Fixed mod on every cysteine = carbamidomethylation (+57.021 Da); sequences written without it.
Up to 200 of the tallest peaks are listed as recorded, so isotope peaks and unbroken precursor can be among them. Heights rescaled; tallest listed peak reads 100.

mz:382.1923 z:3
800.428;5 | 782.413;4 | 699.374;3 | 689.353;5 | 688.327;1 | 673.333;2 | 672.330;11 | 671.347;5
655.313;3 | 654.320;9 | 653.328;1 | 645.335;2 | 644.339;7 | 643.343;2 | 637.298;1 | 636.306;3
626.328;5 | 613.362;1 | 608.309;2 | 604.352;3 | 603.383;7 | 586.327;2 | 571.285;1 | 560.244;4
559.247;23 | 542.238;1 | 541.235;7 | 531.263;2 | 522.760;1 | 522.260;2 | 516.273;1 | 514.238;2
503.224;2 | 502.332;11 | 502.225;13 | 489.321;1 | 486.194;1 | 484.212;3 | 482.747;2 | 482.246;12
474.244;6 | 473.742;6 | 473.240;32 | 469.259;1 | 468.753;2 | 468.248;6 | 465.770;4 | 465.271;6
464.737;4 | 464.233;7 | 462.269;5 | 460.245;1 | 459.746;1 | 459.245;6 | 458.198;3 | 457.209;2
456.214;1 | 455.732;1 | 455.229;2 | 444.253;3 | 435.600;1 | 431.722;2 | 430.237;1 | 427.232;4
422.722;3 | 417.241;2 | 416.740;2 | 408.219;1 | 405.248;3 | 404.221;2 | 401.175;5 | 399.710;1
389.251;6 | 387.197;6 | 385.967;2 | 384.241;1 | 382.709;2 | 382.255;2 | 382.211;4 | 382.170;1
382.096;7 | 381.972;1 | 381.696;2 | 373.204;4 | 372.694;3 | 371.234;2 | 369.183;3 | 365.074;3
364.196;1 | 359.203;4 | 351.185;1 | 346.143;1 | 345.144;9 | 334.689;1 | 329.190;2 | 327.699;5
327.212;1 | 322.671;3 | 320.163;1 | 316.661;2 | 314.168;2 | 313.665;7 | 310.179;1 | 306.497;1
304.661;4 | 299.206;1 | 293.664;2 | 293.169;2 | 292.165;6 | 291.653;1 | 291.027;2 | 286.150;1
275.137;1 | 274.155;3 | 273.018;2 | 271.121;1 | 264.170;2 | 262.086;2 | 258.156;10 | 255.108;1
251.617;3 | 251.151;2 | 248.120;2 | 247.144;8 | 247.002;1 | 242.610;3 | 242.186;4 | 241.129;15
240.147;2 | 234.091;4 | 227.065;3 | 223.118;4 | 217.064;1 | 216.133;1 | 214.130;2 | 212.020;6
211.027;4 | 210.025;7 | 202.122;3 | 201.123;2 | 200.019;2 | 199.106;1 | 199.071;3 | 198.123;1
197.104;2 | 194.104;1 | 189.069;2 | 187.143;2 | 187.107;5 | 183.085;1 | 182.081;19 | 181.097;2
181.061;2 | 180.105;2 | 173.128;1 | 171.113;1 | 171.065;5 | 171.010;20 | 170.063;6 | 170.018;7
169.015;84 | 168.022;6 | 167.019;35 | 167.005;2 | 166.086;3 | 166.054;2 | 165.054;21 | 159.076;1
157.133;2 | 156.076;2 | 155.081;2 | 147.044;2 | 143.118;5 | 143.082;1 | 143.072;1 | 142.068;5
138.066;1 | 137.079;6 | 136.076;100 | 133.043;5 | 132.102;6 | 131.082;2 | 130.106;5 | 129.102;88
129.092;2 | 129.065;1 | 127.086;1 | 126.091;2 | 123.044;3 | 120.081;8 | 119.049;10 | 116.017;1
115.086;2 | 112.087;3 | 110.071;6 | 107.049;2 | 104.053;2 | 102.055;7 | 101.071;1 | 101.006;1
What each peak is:
y1 +Y	182.081
y2 +Y	345.144
y3 +K	473.240
y4 +L	586.327
y4++	293.664
y5 +G	643.343
y8++ +RED	522.260
b2 +TR	258.156
b3 +E	387.197
b3++	194.104
b4 +D	502.225
b4++	251.617
b5 +G	559.247
b6 +L	672.330
b7 +K	800.428
b8++ +Y	482.246
y3-H2O	455.229
y3-NH3	456.214
y5-NH3++	313.665
b2-H2O	240.147
b2-NH3	241.129
b3-H2O	369.183
b4-H2O	484.212
b4-H2O++	242.610
b5-H2O	541.235
b5-H2O++	271.121
b6-H2O	654.320
b7-H2O	782.413
a3	359.203
a6	644.339
int GLK	299.206
int RED	401.175
int LKY	405.248
int REDG	458.198
int GLKY	462.269
E immonium	102.055
R-NH3 immonium	112.087
Y immonium	136.076
Y immonium isotope	137.079
y1 isotope	183.085
y5-NH3++ isotope	314.168
y3 isotope	474.244
b8++ isotope	482.747
b4 isotope	503.224
y8++ isotope	522.760
b5-H2O isotope	542.238
b6 isotope	673.333
Peptide call: TREDGLKYY, very strong, 99%
Elemental formula: C51H77N13O17
Precursor error: -0.8 ppm
Share of listed intensity explained: 36%
Precursor neutral mass: 1143.555 Da
Order not shown by the fragments: none

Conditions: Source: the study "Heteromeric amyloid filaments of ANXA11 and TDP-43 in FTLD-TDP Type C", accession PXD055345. The sample originates from Homo sapiens. Conditions of this sample: material: prefrontal cortex, sarkosyl-insoluble filament extract; clinical group: FTLD-TDP type C; extract: sarkosyl-insoluble, chymotrypsin digest; fraction: 2. Enzyme: chymotrypsin. Peptides were fragmented with HCD and the spectra were recorded on Q Exactive Plus.